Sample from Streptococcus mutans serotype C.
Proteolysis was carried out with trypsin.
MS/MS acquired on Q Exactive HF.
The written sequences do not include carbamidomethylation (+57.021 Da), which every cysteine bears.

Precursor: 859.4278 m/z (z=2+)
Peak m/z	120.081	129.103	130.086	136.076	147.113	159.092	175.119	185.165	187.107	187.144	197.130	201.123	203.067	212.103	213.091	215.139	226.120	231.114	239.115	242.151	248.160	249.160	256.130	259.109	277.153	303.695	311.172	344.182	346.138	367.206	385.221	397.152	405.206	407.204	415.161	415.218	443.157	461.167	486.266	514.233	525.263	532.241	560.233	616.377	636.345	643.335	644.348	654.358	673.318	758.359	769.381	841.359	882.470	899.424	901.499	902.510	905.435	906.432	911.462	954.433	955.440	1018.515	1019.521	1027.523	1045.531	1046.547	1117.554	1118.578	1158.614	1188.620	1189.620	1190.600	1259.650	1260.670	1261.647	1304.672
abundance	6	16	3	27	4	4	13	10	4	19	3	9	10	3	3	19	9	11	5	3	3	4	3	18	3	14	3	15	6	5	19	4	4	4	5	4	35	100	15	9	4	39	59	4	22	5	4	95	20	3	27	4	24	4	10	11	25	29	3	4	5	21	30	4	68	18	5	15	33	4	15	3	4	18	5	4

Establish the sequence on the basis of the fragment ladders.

A neutral mass of 1716.841 Da follows from the precursor at m/z 859.4278 with charge 2+.

Reading from the C-terminal end, the y series starts at water plus a proton (19.018):
y1 147.113: +128.095 = K
y2 248.160: +101.047 = T
y3 385.221: +137.061 = H
y4 486.266: +101.045 = T
y6 654.358: +168.092 = a gap that fits A + P (order open)
y7 769.381: +115.023 = D
y8 882.470: +113.089 = L/I
y9 1045.531: +163.061 = Y
y10 1158.614: +113.083 = L/I
Mass difference, last y ion to MH+: 559.23 = residues not identified by this step

b series, read from the N-terminus, beginning at a proton (1.007):
b2 259.109: +258.102 = possibly E + E
b3 346.138: +87.029 = S
b4 461.167: +115.029 = D
b5 560.233: +99.066 = V
b6 673.318: +113.085 = L/I

So far the sequence reads {258.102}SDVLYLD{168.092}THTK, with masses in place of the unread parts. Mass does not tell L from I, so L stands for either.

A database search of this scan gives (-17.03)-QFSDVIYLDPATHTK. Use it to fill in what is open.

258.102 Da is (-17.03)-QF, whose residues add up to 258.100.
168.092 Da is PA, whose residues add up to 168.090.
Its calculated mass is 1716.836 Da, and the precursor gives 1716.841.

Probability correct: 99%
Annotation:
* 120.081 = imm(F)
* 129.103 = y1-H2O
* 130.086 = y1-NH3
* 136.076 = imm(Y)
* 147.113 = y1
* 203.067 = int SD
* 231.114 = a2
* 239.115 = int TH
* 248.160 = y2
* 249.160 = int IY-CO
* 259.109 = b2
* 277.153 = int IY
* 346.138 = b3
* 367.206 = y3-H2O
* 385.221 = y3
* 407.204 = int PATH
* 415.218 = int SDVI
* 443.157 = b4-H2O
* 461.167 = b4
* 486.266 = y4
* 532.241 = a5
* 560.233 = b5
* 636.345 = y6-H2O
* 654.358 = y6
* 673.318 = b6
* 769.381 = y7
* 882.470 = y8
* 1027.523 = y9-H2O
* 1045.531 = y9
* 1158.614 = y10